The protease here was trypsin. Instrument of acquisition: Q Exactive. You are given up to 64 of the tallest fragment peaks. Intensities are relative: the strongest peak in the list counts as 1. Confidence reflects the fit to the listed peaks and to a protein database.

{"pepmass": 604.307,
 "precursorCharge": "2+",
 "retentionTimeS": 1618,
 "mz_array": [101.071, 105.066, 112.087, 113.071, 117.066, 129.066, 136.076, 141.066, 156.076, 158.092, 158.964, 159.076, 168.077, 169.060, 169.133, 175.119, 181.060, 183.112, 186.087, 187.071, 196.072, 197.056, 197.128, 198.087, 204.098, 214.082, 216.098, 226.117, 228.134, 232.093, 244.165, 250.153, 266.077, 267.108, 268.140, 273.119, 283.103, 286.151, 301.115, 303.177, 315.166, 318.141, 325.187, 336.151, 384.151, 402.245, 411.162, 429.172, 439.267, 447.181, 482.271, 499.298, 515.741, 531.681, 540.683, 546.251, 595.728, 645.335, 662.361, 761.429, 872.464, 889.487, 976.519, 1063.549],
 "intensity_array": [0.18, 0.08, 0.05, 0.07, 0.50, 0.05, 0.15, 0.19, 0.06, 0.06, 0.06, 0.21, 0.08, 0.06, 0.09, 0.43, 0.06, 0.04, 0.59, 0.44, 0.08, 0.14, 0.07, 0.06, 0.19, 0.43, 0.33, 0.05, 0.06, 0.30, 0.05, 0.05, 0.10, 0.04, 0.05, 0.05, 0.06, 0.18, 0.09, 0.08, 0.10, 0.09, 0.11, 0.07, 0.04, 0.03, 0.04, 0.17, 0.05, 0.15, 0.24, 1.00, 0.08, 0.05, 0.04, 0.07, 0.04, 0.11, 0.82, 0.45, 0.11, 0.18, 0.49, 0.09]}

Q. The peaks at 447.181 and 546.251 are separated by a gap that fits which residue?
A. The difference is 99.070, which corresponds to valine (V), residue mass 99.068.

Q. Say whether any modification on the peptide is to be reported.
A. Yes, as follows: carbamidomethylation on the N-terminus.

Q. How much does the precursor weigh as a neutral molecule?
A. Mass (neutral) 1206.599 Da, computed as (m/z − 1.00728) × 2.

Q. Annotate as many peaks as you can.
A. 175.119 = y(1) +R, 303.177 = y(2) +Q, 402.245 = y(3) +V, 499.298 = y(4) +P, 662.361 = y(5) +Y, 761.429 = y(6) +V, 889.487 = y(7) +Q, 976.519 = y(8) +S, 1063.549 = y(9) +S, 232.093 = b(2) +[Carbamidomethyl]-SS, 447.181 = b(4) +SQ, 546.251 = b(5) +V, 158.092 = y(1)-NH3, 286.151 = y(2)-NH3, 482.271 = y(4)-NH3, 645.335 = y(5)-NH3, 872.464 = y(7)-NH3, 214.082 = b(2)-H2O, 301.115 = b(3)-H2O, 429.172 = b(4)-H2O, 117.066 = a(1), 204.098 = a(2), 169.133 = internal PV-CO, 197.128 = internal PV, 198.087 = internal SQ-H2O, 216.098 = internal SQ, 228.134 = internal QV, 315.166 = internal SQV, 325.187 = internal PVQ, 101.071 = Imm-Q, 112.087 = Imm-R-NH3, 136.076 = Imm-Y

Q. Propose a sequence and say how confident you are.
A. [Carbamidomethyl]-SSSQVYPVQR
Estimated confidence: very likely

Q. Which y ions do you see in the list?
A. y1, y2, y3, y4, y5, y6, y7, y8 and y9.

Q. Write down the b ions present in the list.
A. b2, b4 and b5.